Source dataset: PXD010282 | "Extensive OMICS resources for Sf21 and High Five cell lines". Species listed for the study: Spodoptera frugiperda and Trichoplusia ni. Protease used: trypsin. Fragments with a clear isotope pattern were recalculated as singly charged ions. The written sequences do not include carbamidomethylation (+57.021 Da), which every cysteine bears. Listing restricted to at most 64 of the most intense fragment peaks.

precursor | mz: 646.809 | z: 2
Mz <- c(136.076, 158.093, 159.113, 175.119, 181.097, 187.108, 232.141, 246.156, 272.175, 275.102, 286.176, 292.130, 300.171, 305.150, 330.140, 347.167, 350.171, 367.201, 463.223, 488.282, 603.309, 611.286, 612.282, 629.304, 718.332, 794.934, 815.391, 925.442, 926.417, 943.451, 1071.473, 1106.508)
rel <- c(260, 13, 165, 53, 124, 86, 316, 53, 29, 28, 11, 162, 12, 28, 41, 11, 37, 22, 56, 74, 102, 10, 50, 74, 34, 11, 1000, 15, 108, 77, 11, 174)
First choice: SVYQPDDLEAR, 99%
Mods: none; Elemental formula: C55H85N15O21; Calculated mass: 1291.6044 Da; Explained intensity: 76%; Backbone bonds with an ion: 8 of 10; Organism: Trichoplusia ni; Order taken from the database: S1-V2, L8-E9
Peak labels: 136.076 = Imm-Y | 158.093 = y1-NH3 | 159.113 = a2 | 175.119 = y1 | 187.108 = b2 | 246.156 = y2 | 292.130 = int. YQ | 350.171 = b3 | 463.223 = y8-H2O++ | 488.282 = y4 | 603.309 = y5 | 718.332 = y6 | 815.391 = y7 | 925.442 = y8-H2O | 926.417 = y8-NH3 | 943.451 = y8 | 1106.508 = y9